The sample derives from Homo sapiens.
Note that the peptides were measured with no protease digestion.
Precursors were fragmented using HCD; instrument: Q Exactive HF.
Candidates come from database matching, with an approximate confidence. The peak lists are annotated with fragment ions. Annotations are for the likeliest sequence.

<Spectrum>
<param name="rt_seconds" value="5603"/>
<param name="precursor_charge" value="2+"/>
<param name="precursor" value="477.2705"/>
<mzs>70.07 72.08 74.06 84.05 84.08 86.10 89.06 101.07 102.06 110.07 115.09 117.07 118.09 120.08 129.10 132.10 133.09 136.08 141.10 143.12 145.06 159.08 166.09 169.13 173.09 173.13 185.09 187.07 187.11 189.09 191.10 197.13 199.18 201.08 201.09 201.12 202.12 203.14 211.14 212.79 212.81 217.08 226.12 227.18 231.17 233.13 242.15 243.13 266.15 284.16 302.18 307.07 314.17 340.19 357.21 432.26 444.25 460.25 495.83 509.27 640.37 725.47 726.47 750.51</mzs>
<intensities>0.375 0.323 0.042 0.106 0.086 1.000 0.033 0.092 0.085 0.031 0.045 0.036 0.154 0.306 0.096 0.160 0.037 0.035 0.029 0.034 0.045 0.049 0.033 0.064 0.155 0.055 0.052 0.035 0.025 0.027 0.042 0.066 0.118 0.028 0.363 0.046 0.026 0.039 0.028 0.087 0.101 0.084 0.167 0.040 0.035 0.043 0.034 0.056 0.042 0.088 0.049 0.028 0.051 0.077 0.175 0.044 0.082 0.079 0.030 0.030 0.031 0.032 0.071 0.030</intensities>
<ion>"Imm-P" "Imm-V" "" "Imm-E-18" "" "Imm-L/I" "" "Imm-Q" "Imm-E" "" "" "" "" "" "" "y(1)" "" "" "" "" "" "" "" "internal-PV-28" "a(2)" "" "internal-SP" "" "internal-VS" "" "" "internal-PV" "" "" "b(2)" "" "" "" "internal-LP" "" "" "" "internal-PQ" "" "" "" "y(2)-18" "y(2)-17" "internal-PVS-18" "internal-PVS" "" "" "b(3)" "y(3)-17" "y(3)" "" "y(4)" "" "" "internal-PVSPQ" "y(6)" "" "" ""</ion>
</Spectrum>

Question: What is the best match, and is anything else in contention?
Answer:
1) AELPVSPQL (prob. 99%)

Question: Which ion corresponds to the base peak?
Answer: The peak at m/z 86.10 is Imm-L/I: the immonium ion of leucine or isoleucine.

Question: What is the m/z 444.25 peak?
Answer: That's y(4) at m/z 444.25, in other words the last 4 residues (SPQL), charge 1+.

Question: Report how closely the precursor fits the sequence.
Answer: With a calculated m/z of 477.2687, the error comes to +3.7 ppm.